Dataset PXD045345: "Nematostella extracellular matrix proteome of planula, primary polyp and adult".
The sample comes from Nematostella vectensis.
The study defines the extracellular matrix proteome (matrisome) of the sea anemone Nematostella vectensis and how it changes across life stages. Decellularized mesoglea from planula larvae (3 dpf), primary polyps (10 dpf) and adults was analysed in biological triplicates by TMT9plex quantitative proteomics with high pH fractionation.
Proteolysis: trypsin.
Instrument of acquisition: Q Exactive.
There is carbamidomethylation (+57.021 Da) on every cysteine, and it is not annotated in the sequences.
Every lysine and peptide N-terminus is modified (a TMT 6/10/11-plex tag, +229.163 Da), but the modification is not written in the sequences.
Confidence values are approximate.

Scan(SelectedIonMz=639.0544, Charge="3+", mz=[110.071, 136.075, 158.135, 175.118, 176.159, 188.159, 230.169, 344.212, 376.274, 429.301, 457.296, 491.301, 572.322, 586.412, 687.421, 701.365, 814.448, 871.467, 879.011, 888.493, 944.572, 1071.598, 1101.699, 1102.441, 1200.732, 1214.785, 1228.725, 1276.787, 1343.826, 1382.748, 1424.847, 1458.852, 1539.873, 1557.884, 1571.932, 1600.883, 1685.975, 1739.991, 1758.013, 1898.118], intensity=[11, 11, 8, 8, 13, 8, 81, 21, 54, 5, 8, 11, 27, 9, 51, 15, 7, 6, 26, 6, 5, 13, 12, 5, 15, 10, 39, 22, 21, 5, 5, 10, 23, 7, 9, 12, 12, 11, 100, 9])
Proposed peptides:
* NIDELGKPVDK (prob. 99%)
Modifications: only the fixed ones
Calculated mass: 1914.1395 Da
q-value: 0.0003
Order not shown by the fragments: P8-V9
Peak assignments:
- 230.169: cleaved tag
- 344.212: b1
- 376.274: y1
- 429.301: a2
- 457.296: b2
- 491.301: y2
- 572.322: b3
- 687.421: y4
- 701.365: b4
- 814.448: b5
- 871.467: b6
- 1101.699: y6
- 1200.732: a7
- 1214.785: y7
- 1228.725: b7
- 1343.826: y8
- 1424.847: b9
- 1458.852: y9
- 1539.873: b10
- 1571.932: y10